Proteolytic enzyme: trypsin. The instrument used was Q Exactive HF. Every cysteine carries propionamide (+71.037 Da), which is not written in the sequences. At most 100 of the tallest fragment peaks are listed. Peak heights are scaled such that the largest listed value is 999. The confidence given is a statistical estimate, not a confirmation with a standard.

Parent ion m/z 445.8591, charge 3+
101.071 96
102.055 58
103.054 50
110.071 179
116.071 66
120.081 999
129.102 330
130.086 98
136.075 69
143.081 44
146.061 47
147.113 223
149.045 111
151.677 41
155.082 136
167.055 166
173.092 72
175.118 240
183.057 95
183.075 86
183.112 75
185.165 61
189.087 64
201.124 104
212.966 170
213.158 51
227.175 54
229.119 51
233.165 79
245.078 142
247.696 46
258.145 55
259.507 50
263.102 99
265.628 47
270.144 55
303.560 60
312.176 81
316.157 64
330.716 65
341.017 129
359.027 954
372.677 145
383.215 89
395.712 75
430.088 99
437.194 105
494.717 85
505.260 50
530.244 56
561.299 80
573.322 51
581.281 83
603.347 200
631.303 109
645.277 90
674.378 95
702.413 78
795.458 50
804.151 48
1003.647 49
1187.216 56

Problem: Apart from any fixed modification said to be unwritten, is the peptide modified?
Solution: The answer is yes: oxidation on M8.

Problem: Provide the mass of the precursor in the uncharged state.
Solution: Evaluating 3 × (m/z − 1.00728) gives 1334.555 Da.

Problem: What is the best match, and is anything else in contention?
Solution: EAFDEVDM(+15.99)AHR - 0.99

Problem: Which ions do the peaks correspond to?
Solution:
y1+	175.118
y2+	312.176
y3+	383.215
y4+	530.244
y4++	265.628
y5+	645.277
y6++	372.677
y7++	437.194
y8++	494.717
y5-CH4SO+	581.281
b2-H2O+	183.075
a1+	102.055
a2+	173.092
immonium H	110.071
immonium F	120.081

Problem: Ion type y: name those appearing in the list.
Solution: y1, y2, y3, y4, y5, y6, y7 and y8.

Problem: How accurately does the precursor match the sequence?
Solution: A theoretical m/z of 445.8593 puts the error at -0.5 ppm.

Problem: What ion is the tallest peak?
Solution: The peak at m/z 120.081 is the ion immonium F, which here means the immonium ion of phenylalanine.